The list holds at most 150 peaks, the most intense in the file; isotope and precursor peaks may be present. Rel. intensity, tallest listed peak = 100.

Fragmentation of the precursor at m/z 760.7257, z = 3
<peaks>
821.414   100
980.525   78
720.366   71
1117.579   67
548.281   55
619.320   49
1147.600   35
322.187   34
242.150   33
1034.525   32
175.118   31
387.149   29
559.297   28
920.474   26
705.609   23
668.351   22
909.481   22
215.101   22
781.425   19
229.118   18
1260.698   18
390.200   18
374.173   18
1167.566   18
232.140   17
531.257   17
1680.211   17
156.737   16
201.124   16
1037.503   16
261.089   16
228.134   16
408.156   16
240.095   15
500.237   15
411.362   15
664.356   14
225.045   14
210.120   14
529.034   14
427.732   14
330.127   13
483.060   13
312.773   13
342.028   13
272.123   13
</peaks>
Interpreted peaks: y7 (821.41); y6 (720.37); y4 (548.28); y5 (619.32); y10 (1147.60); y2 (322.19); y9 (1034.53); y1 (175.12); b4 (387.15); y8 (920.47); DV internal (215.10); DI internal (229.12); y11 (1260.70); EFL internal (390.20); LME internal (374.17); y4-NH3 (531.26); VT internal (201.12); ME internal (261.09); LN internal (228.13); MEF internal (408.16); b5 (500.24); DVD internal (330.13); b3 (272.12)
Potential peptides: {"GDVDILMEFLLNVTTAPEFR": "confident"}
Mods: none
Intensity explained: 57%
Source protein: Cytochrome b-c1 complex subunit 2, mitochondrial (UQCRC2, P22695)
Location: 128-147
Order not shown by the fragments: G1-V3, L6-F9, P17-E18

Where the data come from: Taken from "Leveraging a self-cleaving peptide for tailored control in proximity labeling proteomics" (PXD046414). Organism(s): Homo sapiens. Proteolytic enzyme: trypsin. The data come from Q Exactive HF. Multiply charged fragments may be listed at their singly charged m/z, since the data were charge-deconvoluted.